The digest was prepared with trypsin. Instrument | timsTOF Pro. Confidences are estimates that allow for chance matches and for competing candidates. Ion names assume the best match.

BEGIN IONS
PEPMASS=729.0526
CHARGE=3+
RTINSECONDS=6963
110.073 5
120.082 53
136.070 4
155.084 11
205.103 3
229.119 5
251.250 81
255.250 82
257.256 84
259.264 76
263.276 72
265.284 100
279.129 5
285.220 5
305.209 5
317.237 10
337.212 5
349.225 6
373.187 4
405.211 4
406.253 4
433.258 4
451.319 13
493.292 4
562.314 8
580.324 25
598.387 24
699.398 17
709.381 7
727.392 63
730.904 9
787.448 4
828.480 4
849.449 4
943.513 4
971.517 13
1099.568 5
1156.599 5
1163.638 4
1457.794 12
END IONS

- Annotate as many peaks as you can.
  451.319,y1
598.387,y2
828.480,y4
493.292,b2
580.324,b3
727.392,b4
971.517,b6
1099.568,b7
1156.599,b8
562.314,b3-H2O
709.381,b4-H2O
699.398,a4
943.513,a6
373.187,internal PFQ
120.082,imm(F)

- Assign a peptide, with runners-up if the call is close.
  (+304.21)-TSSFPFQGSNTEFK(+304.21) - 0.99

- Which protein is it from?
  E3 SUMO-protein ligase RanBP2 (Ranbp2, A0A8C2QC64), residues 1746 to 1759; number of other genes with the same peptide: 1.

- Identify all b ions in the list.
  b2, b3, b4, b6, b7 and b8.

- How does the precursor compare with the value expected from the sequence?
  Taking 729.0522 as the calculated m/z, the error equals +0.5 ppm.